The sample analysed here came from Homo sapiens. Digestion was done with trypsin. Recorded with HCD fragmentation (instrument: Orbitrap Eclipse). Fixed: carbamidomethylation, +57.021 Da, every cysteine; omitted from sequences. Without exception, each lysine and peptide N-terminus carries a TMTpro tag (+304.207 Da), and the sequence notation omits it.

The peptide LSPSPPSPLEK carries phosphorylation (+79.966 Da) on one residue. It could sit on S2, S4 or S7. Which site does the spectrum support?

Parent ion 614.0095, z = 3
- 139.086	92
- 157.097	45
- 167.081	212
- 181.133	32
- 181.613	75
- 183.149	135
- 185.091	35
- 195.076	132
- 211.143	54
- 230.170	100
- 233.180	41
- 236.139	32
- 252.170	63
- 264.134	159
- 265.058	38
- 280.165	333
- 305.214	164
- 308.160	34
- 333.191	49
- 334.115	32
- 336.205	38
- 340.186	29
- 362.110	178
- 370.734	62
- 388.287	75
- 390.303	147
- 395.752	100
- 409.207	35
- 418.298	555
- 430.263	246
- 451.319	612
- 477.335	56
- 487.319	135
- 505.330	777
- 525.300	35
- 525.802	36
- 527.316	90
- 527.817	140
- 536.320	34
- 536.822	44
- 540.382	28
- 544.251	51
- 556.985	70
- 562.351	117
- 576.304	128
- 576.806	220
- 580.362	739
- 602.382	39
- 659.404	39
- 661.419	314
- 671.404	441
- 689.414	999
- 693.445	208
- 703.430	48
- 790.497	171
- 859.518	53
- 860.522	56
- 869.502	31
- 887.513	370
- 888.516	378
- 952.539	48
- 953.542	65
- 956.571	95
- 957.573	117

Localization to S7 is in line with y7^2 at 576.304 and b4 at 689.414; localization to S4 is not. When tested against b2 at 505.330, y7^2 at 576.304 and b4 at 689.414, the placement at S7 holds and the placement at S2 does not. The modification is placed on S7, which gives LSPSPPS(+79.97)PLEK.

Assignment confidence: 99%
What each peak is: 451.319 [y1 +K], 580.362 [y2 +E], 693.445 [y3 +L], 790.497 [y4 +P], 395.752 [y4^2], 576.304 [y7^2 +PPS(+79.97)], 418.298 [b1 +L], 505.330 [b2 +S], 602.382 [b3 +P], 689.414 [b4 +S], 562.351 [y2-H2O], 859.518 [y5-H3PO4], 430.263 [y5-H3PO4^2], 956.571 [y6-H3PO4], 527.316 [y7-H3PO4^2], 487.319 [b2-H2O], 671.404 [b4-H2O], 952.539 [b7-H3PO4], 390.303 [a1], 477.335 [a2], 661.419 [a4], 157.097 [internal SP-CO], 167.081 [internal SP-H2O], 183.149 [internal PL-CO], 185.091 [internal SP], 211.143 [internal PL], 265.058 [internal PS(+79.97)], 340.186 [internal PLE], 362.110 [internal PPS(+79.97)], 305.214 [cleaved tag], 860.522 [y5-H3PO4+i]